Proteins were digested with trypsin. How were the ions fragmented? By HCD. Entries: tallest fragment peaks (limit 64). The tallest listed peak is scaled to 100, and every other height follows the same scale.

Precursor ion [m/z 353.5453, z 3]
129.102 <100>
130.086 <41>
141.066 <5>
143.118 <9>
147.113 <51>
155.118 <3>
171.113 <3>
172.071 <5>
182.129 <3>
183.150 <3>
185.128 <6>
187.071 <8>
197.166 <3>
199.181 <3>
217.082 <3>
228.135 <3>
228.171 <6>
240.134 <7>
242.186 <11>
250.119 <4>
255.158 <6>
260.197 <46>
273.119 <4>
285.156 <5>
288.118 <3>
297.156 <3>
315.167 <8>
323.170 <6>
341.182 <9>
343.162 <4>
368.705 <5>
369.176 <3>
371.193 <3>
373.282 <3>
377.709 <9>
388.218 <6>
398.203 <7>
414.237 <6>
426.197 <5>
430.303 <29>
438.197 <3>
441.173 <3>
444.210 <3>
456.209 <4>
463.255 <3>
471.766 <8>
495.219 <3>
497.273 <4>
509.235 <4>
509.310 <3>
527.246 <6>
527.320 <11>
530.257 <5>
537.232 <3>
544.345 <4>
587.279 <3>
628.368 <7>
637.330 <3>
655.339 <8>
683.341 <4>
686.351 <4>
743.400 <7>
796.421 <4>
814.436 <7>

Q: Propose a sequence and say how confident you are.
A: VKADTNGIIK
Chance of being right: 99%
Also possible: none found

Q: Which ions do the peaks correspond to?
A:
  129.102 y1-H2O
  130.086 y1-NH3
  143.118 internal-GI-CO
  147.113 y1
  171.113 internal-GI
  172.071 internal-NG
  187.071 internal-AD
  217.082 internal-DT
  228.171 b2
  242.186 y2-H2O
  260.197 y2
  273.119 internal-TNG
  285.156 internal-NGI
  288.118 internal-ADT
  315.167 b6(2+)
  373.282 y3
  414.237 b4
  430.303 y4
  471.766 y9-NH3(2+)
  497.273 b5-H2O
  527.320 y5-NH3
  544.345 y5
  628.368 y6-NH3
  686.351 b7
  743.400 y7-NH3
  814.436 y8-NH3